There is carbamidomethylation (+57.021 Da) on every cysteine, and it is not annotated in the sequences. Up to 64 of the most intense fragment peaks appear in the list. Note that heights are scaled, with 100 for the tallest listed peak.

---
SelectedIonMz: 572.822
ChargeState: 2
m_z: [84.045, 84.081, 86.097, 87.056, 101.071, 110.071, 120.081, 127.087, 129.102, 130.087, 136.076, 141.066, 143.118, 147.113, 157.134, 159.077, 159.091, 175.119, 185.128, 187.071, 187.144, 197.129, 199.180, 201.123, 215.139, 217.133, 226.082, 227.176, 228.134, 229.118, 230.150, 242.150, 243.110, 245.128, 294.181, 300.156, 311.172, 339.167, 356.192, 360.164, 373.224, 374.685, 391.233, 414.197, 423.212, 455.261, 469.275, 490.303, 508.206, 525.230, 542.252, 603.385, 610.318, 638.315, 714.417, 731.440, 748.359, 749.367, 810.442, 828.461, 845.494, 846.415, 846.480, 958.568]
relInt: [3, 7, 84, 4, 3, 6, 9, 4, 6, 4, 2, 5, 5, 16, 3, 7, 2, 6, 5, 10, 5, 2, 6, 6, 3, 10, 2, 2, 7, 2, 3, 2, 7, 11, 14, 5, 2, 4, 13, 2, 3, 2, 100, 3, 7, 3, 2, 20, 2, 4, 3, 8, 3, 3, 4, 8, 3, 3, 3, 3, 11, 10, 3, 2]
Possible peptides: {"ADLNQLVPFK": "very high, 99%"}
Formula: C53H85N13O15; Share of listed intensity explained: 80%; Cleavages seen: 8 of 9; Measured neutral mass: 1143.629 Da; Order not shown by the fragments: A1-D2
Ion assignments:
84.045,immonium Q-NH3
84.081,immonium K-NH3
86.097,immonium L/I
87.056,immonium N
101.071,immonium Q
120.081,immonium F
129.102,y1-H2O
130.087,y1-NH3
147.113,y1
159.077,a2
187.071,b2
197.129,int VP
201.123,int DL-CO
217.133,int PF-CO
228.134,int LN
229.118,int DL
242.150,int QL
243.110,int NQ
245.128,int PF
294.181,y2
300.156,b3
356.192,int LNQ
373.224,y3-H2O
391.233,y3
414.197,b4
455.261,int NQLV
469.275,int LNQL
490.303,y4
525.230,b5-NH3
542.252,b5
603.385,y5
638.315,b6-NH3
714.417,y6-NH3
731.440,y6
828.461,y7-NH3
845.494,y7
958.568,y8

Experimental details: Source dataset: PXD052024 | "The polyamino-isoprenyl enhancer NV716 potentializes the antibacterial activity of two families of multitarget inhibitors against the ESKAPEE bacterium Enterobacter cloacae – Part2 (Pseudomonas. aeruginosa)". Sample from Pseudomonas aeruginosa BWHPSA046. Conditions of this sample: strain: PAO1; material: total cell lysate; extract: streptavidin enrichment of desthiobiotin-clicked proteins. Proteolysis was carried out with trypsin. The instrument was Q Exactive Plus. These are deconvoluted peaks, so an ion of higher charge, the precursor included, can appear at its 1+ m/z.